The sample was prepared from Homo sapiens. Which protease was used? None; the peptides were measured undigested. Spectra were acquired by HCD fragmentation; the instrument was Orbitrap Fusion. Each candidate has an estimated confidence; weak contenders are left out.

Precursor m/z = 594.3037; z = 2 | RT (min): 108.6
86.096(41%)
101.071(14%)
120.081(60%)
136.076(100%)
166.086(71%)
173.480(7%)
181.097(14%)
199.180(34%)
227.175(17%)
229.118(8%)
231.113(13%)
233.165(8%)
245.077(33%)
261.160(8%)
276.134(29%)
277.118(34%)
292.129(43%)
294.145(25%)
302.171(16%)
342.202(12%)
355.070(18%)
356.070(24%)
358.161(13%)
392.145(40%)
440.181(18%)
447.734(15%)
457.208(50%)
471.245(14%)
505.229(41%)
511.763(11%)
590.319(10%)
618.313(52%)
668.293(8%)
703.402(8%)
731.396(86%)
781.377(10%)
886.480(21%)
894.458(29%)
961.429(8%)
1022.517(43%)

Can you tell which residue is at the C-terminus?
Phenylalanine, i.e. F.

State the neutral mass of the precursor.
(m/z − 1.00728) × 2 = 1186.593 Da.

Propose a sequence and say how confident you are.
1. IIDEFIYQF - secure

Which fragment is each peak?
y1+ 166.086 | y2+ 294.145 | y3+ 457.208 | y7+ 961.429 | b2+ 227.175 | b3+ 342.202 | b4+ 471.245 | b5+ 618.313 | b6+ 731.396 | b7+ 894.458 | b8+ 1022.517 | y2-H2O+ 276.134 | y2-NH3+ 277.118 | y3-NH3+ 440.181 | a2+ 199.180 | a5+ 590.319 | a6+ 703.402 | internal ID 229.118 | internal FI-CO 233.165 | internal DE 245.077 | internal FI 261.160 | internal YQ 292.129 | internal IDE 358.161 | internal DEF 392.145 | internal IDEF 505.229 | imm(L/I) 86.096 | imm(Q) 101.071 | imm(F) 120.081 | imm(Y) 136.076

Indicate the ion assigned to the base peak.
m/z 136.076 is imm(Y): the immonium ion of tyrosine.